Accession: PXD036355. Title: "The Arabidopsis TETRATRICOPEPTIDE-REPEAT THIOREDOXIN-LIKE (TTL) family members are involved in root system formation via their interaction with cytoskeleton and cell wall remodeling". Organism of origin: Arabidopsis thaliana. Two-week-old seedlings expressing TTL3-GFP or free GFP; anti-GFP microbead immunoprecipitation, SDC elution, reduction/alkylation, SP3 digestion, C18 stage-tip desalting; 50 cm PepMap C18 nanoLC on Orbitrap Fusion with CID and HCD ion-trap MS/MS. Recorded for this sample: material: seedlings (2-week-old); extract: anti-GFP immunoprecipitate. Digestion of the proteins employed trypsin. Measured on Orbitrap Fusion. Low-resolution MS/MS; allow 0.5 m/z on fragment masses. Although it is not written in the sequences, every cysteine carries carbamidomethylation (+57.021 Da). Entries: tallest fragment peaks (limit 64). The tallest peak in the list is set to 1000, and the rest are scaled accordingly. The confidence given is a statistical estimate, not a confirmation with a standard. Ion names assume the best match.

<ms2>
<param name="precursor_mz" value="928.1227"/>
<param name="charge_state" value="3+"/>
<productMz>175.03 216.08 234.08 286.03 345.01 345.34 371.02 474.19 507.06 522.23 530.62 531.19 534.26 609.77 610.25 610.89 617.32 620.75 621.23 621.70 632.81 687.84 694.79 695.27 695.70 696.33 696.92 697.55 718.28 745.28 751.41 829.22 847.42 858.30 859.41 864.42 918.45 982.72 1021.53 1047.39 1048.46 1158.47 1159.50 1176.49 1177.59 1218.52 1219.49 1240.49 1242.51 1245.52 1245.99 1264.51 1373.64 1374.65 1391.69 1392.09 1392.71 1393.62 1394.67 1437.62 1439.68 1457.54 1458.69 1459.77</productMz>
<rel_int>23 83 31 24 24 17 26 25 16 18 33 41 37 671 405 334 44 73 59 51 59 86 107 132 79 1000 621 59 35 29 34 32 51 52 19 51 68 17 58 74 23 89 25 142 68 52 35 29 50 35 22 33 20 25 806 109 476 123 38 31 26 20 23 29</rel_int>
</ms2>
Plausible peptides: unidentified
Precursor neutral mass: 2781.346 Da